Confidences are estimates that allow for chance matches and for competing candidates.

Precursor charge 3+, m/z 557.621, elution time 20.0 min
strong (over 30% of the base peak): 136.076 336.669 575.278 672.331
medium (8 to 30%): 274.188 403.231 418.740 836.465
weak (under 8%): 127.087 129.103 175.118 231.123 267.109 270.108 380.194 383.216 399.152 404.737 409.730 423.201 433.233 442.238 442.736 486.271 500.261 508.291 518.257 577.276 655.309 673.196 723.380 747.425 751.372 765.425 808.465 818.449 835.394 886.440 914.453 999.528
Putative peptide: IKHEIGSAYPGDEVR
Certainty: 0.99
PTMs: none
Chemical formula: C73H115N21O24
Calculated monoisotopic mass: 1669.8424 Da
Backbone bonds with an ion: 9 of 14
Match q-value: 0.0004
Protein match: Cell shape-determining protein MreB (mreB, P0A9X4)
Precursor neutral mass: 1669.841 Da
Residues the ladder does not order: I1-E4, I5-S7
Peak labels:
672.331  y6
336.669  y6²⁺
136.076  Y immonium
575.278  y5
836.465  b8
274.188  y2
418.740  b8²⁺
403.231  y3
818.449  b8-H2O
175.118  y1
999.528  b9
518.257  y4
835.394  y7
399.152  internal PGDE
267.109  internal HE
655.309  y6-NH3
409.730  b8-H2O²⁺
500.261  b9²⁺
380.194  internal HEI
508.291  b4
383.216  b7²⁺
765.425  b7
808.465  a8
270.108  internal PGD

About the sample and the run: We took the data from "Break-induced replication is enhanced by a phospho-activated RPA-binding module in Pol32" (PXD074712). The study's record names Escherichia coli and Saccharomyces cerevisiae. Conditions of this sample: material: recombinant Trx-Pol32 RBM (aa 248-264) fusion protein expressed in E. coli; treatment: in vitro kinase reaction with TAP-tagged Cdc5. Digestion: trypsin. Acquired on Orbitrap Exploris 480 with HCD.